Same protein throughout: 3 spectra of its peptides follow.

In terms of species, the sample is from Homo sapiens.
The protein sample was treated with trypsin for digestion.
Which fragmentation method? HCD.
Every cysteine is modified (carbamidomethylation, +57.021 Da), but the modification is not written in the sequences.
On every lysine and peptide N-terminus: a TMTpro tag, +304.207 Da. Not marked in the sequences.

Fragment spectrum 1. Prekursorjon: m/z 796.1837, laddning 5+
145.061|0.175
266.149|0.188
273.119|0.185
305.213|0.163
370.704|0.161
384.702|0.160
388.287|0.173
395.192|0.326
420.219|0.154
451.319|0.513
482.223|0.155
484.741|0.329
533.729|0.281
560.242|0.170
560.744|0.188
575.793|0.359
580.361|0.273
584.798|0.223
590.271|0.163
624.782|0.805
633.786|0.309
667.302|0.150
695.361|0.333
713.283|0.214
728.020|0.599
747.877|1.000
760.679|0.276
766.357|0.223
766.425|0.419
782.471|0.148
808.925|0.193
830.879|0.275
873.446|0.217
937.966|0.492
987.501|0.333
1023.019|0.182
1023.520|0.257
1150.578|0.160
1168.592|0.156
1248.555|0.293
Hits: {"EQS(+79.97)HAEISPPAESGQAVEECKEEGEEK": "high"}
Peak annotations: 624.78: b8-18^2, 451.32: y1, 937.97: y10^2, 766.43: y4, 987.50: y11^2, 484.74: b6-98^2, 395.19: internal PPAE, 633.79: b8^2, 1248.56: b8-18, 533.73: b6^2, 830.88: b12^2, 580.36: y2, 1023.52: y12^2 M+1, 584.80: b8-98^2, 766.36: b11^2, 873.45: y9^2, 808.93: y8^2, 266.15: internal PPA, 273.12: internal SGQ, 1023.02: y12^2, 145.06: internal SG, 305.21: whole tag, 590.27: b7^2, 384.70: b4-98^2, 1168.59: b8-98, 482.22: internal PPAES, 420.22: b5-98^2

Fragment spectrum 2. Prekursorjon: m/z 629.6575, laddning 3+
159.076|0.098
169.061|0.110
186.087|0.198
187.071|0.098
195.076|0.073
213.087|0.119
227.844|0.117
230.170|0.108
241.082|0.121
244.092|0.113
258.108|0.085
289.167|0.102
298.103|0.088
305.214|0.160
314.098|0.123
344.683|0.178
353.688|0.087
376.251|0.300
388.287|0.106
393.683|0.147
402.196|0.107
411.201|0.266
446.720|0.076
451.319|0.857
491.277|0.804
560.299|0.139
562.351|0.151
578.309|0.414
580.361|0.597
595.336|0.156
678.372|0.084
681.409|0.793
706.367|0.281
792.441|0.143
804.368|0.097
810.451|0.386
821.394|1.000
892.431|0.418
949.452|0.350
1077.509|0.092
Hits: {"ADSQDAGQETEK": "high"}
Peak annotations: 821.39: b5, 451.32: y1, 491.28: b2, 681.41: y3, 580.36: y2, 892.43: b6, 578.31: b3, 810.45: y4, 949.45: b7, 376.25: b1, 706.37: b4, 186.09: internal GQ, 305.21: whole tag, 562.35: y2-18, 792.44: y4-18, 560.30: b3-18, 244.09: internal QD, 159.08: internal DA-28, 187.07: internal DA, 804.37: b5-17, 1077.51: b8, 258.11: internal QE, 678.37: a4

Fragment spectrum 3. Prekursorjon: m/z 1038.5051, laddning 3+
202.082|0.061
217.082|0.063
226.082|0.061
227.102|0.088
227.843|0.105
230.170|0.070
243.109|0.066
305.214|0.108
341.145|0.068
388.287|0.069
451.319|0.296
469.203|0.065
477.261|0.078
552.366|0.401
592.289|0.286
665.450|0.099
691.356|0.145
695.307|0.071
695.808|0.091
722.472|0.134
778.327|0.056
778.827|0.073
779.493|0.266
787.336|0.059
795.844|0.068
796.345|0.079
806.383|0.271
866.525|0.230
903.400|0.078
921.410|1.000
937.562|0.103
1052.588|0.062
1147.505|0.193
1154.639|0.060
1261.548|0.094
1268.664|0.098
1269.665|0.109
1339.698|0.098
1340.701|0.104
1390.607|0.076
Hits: {"GDDVDDPENQNSALADTDASGGLTK": "high"}
Peak annotations: 921.41: b6, 552.37: y2, 451.32: y1, 592.29: b3, 806.38: b5, 779.49: y5, 866.53: y6, 1147.51: b8, 691.36: b4, 722.47: y4, 1269.67: y10 M+1, 305.21: whole tag, 1340.70: y11 M+1, 937.56: y7, 665.45: y3, 1268.66: y10, 1339.70: y11, 1261.55: b9, 227.10: internal PE, 903.40: b6-18, 477.26: b2, 341.15: internal PEN, 243.11: internal NQ, 469.20: internal PENQ, 217.08: internal DT, 1052.59: y8, 202.08: internal NS

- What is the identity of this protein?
  A-kinase anchor protein 12 (AKAP12, Q02952).